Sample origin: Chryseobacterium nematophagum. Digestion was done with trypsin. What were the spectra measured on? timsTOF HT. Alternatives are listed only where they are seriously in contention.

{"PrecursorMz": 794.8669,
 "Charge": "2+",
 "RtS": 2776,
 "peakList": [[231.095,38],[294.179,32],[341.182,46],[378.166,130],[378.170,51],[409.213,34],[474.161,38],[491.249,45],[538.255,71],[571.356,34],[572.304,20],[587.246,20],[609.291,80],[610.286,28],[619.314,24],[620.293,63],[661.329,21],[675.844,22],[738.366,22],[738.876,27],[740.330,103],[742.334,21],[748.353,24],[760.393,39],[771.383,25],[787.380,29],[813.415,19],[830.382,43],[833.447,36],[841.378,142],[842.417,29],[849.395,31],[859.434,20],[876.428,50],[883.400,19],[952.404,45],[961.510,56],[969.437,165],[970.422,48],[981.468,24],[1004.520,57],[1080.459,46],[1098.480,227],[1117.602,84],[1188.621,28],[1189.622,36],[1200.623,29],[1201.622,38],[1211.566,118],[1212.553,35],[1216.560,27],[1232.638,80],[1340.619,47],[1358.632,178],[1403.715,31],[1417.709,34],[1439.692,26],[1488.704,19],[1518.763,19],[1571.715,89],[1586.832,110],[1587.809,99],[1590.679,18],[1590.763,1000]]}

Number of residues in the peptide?
Peptide length = 13 residues.

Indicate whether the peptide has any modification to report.
Nope.

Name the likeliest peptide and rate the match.
TEFLEQTMAEDFK [confident, 99%]

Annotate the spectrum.
231.10 [b(2)], 294.18 [y(2)], 378.17 [b(3)], 409.21 [y(3)], 491.25 [b(4)], 538.26 [y(4)], 609.29 [y(5)], 620.29 [b(5)], 740.33 [y(6)], 748.35 [b(6)], 841.38 [y(7)], 849.40 [b(7)], 952.40 [y(8)-NH3], 969.44 [y(8)], 1080.46 [y(9)-H2O], 1098.48 [y(9)], 1211.57 [y(10)], 1340.62 [y(11)-H2O], 1358.63 [y(11)]